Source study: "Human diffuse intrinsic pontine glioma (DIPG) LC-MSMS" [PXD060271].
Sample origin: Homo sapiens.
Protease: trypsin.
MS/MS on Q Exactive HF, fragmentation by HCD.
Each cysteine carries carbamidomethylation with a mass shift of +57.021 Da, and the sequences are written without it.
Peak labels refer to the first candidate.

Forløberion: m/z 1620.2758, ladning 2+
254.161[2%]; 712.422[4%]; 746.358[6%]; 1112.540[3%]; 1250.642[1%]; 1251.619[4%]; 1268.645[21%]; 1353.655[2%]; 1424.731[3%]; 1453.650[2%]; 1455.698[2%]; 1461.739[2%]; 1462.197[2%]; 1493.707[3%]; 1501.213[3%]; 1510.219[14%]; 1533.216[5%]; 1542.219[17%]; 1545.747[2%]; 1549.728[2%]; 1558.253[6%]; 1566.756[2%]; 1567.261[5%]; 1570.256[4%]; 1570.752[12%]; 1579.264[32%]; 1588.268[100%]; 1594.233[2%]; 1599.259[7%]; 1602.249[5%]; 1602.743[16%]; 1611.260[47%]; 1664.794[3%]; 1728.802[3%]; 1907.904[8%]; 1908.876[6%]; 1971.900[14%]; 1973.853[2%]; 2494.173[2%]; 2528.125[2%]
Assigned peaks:
y6 712.42
y12 1268.65
y24 2494.17
y29^2 1542.22
b2 254.16
b6 746.36
b12 1353.66
b15 1728.80
b18 1971.90
b24 2528.13
b29^2 1533.22
y12-18 1250.64
y12-17 1251.62
y29-64^2 1510.22
b15-64 1664.79
precursor-64^2 1588.27
precursor-18^2 1611.26
Plausible peptides:
* RPQYSNPPVQGEVM[Oxidation]EGADNQGAGEQGRPVR | high, 90%
Elemental formula: C133H211N45O48S | Calculated monoisotopic mass: 3238.5174 Da | Precursor mass error: +6.1 ppm | Explained intensity: 65% | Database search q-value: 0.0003 | Stretches of unproven order: Q3-N6, P7-E12, V13-E15, G16-D18, N19-E24, Q25-V29